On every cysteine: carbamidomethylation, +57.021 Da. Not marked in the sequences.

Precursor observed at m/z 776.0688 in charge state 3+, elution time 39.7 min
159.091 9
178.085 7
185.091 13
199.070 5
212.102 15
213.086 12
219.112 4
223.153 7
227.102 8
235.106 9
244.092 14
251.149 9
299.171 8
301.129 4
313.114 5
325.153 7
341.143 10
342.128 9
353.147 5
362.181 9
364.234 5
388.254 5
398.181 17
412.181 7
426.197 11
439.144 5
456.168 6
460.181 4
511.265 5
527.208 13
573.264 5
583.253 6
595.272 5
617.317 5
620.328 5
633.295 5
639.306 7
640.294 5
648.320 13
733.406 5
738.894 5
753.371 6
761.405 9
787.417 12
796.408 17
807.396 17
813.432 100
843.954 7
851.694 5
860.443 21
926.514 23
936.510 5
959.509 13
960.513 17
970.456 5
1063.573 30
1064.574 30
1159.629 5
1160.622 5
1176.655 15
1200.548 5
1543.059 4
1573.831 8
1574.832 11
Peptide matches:
* DPENALLPNWLHIPVGYHGR[+28.0313]: 80%
Assigned peaks: 159.091 = immonium W, 185.091 = a2, 212.102 = internal PN, 213.086 = b2, 223.153 = internal LH-28, 227.102 = internal PE, 244.092 = internal EN, 251.149 = internal LH, 299.171 = internal NAL, 301.129 = internal NW, 341.143 = internal PEN, 342.128 = b3, 364.234 = internal LHI, 398.181 = internal PNW, 412.181 = internal PENA, 439.144 = b4-17, 456.168 = b4, 511.265 = internal LPNW, 527.208 = b5, 617.317 = y5, 640.294 = b6, 648.320 = internal PNWLH, 738.894 = y12^2, 753.371 = b7, 761.405 = internal PNWLHI, 787.417 = y13^2, 796.408 = y7-17, 813.432 = y7, 843.954 = y14^2, 926.514 = y8, 1063.573 = y9, 1064.574 = y9 isotope, 1159.629 = y10-17, 1160.622 = y10-17 isotope, 1176.655 = y10, 1573.831 = y13, 1574.832 = y13 isotope

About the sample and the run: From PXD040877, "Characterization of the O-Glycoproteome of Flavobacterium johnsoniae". Biological source: Flavobacterium johnsoniae UW101. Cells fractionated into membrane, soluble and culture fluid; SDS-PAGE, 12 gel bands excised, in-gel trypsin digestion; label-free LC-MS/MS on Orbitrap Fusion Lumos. Conditions of this sample: strain: UW101; material: soluble fraction; extract: SDS-PAGE gel bands, trypsin digest. Digestion of the proteins employed trypsin. Source instrument: Orbitrap Fusion Lumos.